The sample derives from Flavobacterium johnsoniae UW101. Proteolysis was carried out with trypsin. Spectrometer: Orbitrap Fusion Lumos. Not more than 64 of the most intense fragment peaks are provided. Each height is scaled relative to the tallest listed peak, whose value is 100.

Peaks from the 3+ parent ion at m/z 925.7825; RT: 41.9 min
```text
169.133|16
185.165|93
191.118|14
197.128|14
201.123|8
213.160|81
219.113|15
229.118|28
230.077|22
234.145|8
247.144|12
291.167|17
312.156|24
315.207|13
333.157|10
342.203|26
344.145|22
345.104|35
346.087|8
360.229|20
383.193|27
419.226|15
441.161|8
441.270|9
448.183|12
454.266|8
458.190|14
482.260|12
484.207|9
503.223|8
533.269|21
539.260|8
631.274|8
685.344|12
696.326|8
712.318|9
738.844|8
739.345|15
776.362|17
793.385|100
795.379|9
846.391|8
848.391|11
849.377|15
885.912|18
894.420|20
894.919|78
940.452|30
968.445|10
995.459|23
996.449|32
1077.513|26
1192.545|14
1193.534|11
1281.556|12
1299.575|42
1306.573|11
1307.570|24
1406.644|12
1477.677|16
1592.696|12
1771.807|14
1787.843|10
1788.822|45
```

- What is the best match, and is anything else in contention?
  LVFANDDLVPVDAVN[Deamidated]DHFPYNQGSK
How sure: near certain

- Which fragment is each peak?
  169.133 -> internal VP-28, 185.165 -> a2, 191.118 -> internal FA-28, 197.128 -> internal VP, 201.123 -> internal DL-28, 213.160 -> b2, 219.113 -> internal FA, 229.118 -> internal DL, 230.077 -> internal ND, 234.145 -> y2, 247.144 -> internal VF, 291.167 -> y3, 312.156 -> internal PVD, 333.157 -> internal FAN, 344.145 -> internal DDL, 345.104 -> internal NDD, 360.229 -> b3, 383.193 -> internal PVDA, 419.226 -> y4, 448.183 -> internal FAND, 458.190 -> internal NDDL, 482.260 -> internal PVDAV, 503.223 -> internal PYNQ, 533.269 -> y5, 539.260 -> y9(2+), 696.326 -> y6, 739.345 -> y13(2+), 776.362 -> y7-17, 793.385 -> y7, 846.391 -> y15(2+), 885.912 -> y16-18(2+), 894.919 -> y16(2+), 940.452 -> y8, 1077.513 -> y9, 1192.545 -> y10, 1307.570 -> y11, 1406.644 -> y12, 1477.677 -> y13, 1592.696 -> y14, 1771.807 -> y16-17, 1788.822 -> y16

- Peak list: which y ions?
  y2, y3, y4, y5, y6, y7, y8, y9, y10, y11, y12, y13, y14, y15 and y16.

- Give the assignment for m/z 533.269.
  That's y5 at m/z 533.269, in other words the last 5 residues (NQGSK), charge 1+.

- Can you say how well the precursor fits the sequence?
  The m/z should be 925.7802 in theory, so the error is +2.5 ppm.

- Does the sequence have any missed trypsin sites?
  Missed sites: 0.